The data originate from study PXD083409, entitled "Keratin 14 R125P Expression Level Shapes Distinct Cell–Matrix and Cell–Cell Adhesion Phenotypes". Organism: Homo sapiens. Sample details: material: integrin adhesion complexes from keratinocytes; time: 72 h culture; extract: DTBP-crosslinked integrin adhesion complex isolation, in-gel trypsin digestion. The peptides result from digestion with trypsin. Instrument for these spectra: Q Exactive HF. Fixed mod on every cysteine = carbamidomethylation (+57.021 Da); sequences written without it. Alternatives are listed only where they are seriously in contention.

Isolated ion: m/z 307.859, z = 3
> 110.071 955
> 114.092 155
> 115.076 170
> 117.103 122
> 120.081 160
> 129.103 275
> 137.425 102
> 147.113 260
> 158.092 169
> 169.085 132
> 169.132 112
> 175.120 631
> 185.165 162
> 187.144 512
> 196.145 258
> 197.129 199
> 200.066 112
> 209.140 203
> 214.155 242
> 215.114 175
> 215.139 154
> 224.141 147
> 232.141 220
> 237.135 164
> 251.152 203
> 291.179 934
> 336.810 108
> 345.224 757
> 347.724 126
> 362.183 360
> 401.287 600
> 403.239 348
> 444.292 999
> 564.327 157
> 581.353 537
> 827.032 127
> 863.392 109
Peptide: VQLHVLGR (99%)
Cleavages seen: 6 of 7 | Measured neutral mass: 920.555 Da
Explained peaks:
110.07  Imm-H
158.09  y1-NH3
175.12  y1
209.14  int. HV-CO
215.11  y2-NH3
232.14  y2
237.14  int. HV
251.15  int. LH
291.18  y5²⁺
345.22  y3
347.72  y6²⁺
403.24  y7-NH3²⁺
444.29  y4
564.33  y5-NH3
581.35  y5